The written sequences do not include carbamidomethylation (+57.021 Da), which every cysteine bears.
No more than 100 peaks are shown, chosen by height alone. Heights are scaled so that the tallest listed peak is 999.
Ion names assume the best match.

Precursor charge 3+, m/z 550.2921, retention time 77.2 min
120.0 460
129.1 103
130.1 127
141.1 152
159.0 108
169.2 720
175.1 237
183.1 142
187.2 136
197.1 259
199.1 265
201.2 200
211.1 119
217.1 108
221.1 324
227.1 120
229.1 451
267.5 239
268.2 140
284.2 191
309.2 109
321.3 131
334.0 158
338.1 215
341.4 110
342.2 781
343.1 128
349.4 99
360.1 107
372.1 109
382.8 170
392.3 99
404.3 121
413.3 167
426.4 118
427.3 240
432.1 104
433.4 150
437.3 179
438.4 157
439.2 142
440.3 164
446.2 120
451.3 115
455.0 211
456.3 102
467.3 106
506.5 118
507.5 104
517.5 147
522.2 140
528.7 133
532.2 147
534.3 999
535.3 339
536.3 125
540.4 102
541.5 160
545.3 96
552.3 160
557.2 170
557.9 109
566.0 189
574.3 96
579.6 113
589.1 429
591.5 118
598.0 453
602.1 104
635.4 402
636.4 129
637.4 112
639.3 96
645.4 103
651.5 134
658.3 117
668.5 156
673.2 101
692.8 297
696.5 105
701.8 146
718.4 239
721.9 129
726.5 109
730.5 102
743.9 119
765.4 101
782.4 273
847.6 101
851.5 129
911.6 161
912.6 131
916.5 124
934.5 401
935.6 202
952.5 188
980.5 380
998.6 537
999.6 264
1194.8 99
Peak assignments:
- y1, 175.1
- a2, 201.2
- b2-H2O, 211.1
- b2, 229.1
- y2, 338.1
- b3, 342.2
- a4, 427.3
- y3, 437.3
- y7 2+, 456.3
- y4, 534.3
- y4 iso1, 535.3
- b5, 552.3
- y10 2+, 598.0
- y5, 635.4
- y5 iso1, 636.4
- b6, 651.5
- y6, 782.4
- y8, 998.6
- y8 iso1, 999.6
Proposed peptide: LDLLPVSEM(+15.99)TPVYR (confidence 99%)
PTMs: oxidation on M9
Molecular formula: C74H121N17O23S
Calculated monoisotopic mass: 1647.8542 Da
Mass error: +0.2 ppm
Protein match: Guanylate-binding protein, N-terminal domain-containing protein (TGME49_304990, A0A125YQM6)
Protein's organism: Toxoplasma gondii

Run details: Sample origin: Toxoplasma gondii. For digestion, trypsin was used. The data come from Orbitrap Eclipse. Fragment m/z values are accurate only to about 0.5.